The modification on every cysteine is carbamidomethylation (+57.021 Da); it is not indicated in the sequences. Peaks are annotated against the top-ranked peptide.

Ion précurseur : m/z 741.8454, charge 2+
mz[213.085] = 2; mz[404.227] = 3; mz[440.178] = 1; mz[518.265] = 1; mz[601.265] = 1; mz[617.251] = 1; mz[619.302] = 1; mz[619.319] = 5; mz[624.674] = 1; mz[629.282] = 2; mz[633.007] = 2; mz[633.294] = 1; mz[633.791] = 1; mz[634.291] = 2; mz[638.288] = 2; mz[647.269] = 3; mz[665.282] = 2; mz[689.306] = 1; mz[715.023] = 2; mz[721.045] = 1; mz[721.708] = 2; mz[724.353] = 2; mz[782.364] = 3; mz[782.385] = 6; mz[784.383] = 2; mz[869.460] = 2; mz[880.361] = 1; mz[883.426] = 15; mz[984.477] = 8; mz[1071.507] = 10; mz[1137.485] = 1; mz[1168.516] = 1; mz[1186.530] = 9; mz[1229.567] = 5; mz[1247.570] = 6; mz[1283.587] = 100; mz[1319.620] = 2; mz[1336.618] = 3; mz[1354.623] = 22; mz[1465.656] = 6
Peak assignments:
404.227: y3
518.265: y4
619.319: y5
782.385: y6
883.426: y7
984.477: y8
1071.507: y9
1186.530: y10
1283.587: y11
1354.623: y12
1168.516: y10-H2O
633.294: y11-H2O++
633.791: y11-NH3++
1336.618: y12-H2O
213.085: internal PD
634.291: y11-NH3++ M+1
Interpretation: GAAPDSTTYTNWAK (0.99)
Modifications: none | Elemental formula: C65H95N17O23 | Monoisotopic mass: 1481.6787 Da | Share of listed intensity explained: 78% | Protein: Complement component 6, duplicate 2 (c6, A0A674AXB7) | Position in protein: 542-555 | Order taken from the database: G1-A2, W12-K14

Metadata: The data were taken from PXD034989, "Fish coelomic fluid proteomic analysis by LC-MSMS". The protein sample was treated with trypsin for digestion. Mass spectrometer used: timsTOF Pro.